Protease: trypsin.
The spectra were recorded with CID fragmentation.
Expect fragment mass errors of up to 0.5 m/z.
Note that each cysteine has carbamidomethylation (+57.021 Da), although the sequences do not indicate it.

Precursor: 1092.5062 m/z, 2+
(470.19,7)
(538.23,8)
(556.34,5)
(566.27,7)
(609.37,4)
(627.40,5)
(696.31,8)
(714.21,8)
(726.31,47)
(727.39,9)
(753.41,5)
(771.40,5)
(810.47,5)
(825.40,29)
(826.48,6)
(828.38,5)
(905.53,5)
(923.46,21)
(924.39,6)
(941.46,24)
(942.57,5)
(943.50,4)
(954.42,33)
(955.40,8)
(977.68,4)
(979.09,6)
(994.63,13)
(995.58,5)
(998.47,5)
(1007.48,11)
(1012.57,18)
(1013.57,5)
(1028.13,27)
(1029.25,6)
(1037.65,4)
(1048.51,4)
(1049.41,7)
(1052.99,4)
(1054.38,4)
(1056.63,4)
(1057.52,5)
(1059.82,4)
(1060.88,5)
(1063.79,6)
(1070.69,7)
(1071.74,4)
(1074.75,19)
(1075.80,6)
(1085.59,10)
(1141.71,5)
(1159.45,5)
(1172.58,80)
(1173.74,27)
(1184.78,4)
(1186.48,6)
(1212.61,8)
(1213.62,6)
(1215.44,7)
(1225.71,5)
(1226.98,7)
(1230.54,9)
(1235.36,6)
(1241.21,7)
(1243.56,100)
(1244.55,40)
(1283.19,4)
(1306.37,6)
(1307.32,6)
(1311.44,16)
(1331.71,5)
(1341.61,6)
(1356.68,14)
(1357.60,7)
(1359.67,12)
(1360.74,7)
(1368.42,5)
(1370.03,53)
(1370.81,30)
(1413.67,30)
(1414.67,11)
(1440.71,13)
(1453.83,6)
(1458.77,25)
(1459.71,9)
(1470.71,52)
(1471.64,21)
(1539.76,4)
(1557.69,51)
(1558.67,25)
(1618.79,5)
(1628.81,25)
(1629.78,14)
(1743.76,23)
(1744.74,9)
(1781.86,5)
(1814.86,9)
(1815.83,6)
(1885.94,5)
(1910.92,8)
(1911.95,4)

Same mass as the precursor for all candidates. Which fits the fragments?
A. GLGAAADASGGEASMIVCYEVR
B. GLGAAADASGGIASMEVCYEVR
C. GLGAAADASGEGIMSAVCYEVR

B (GLGAAADASGGIASMEVCYEVR). Number of matched b and y ions: 26 for A, 32 for B and 24 for C.

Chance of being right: 0.99
Assigned peaks: {"566.27": "y4", "726.31": "y5", "825.40": "y6", "954.42": "y7", "1085.59": "y8", "1172.58": "y9", "1243.56": "y10", "1356.68": "y11", "1413.67": "y12", "1470.71": "y13", "1557.69": "y14", "1628.81": "y15", "1743.76": "y16", "1814.86": "y17", "1885.94": "y18", "979.09": "y19++", "1007.48": "y20++", "556.34": "b7", "627.40": "b8", "714.21": "b9", "771.40": "b10", "828.38": "b11", "941.46": "b12", "1012.57": "b13", "1230.54": "b15", "1359.67": "b16", "1458.77": "b17", "1618.79": "b18", "1781.86": "b19", "1910.92": "b20", "1539.76": "y14-H2O", "538.23": "b7-H2O", "609.37": "b8-H2O", "696.31": "b9-H2O", "753.41": "b10-H2O", "810.47": "b11-H2O", "923.46": "b12-H2O", "994.63": "b13-H2O", "1212.61": "b15-H2O", "1341.61": "b16-H2O", "1440.71": "b17-H2O", "727.39": "y5 isotope", "826.48": "y6 isotope", "924.39": "b12-H2O isotope", "942.57": "b12 isotope", "955.40": "y7 isotope", "995.58": "b13-H2O isotope", "1013.57": "b13 isotope", "1173.74": "y9 isotope", "1213.62": "b15-H2O isotope", "1244.55": "y10 isotope", "1357.60": "y11 isotope", "1360.74": "b16 isotope", "1414.67": "y12 isotope", "1459.71": "b17 isotope", "1471.64": "y13 isotope", "1558.67": "y14 isotope", "1629.78": "y15 isotope", "1744.74": "y16 isotope", "1815.83": "y17 isotope", "1911.95": "b20 isotope"}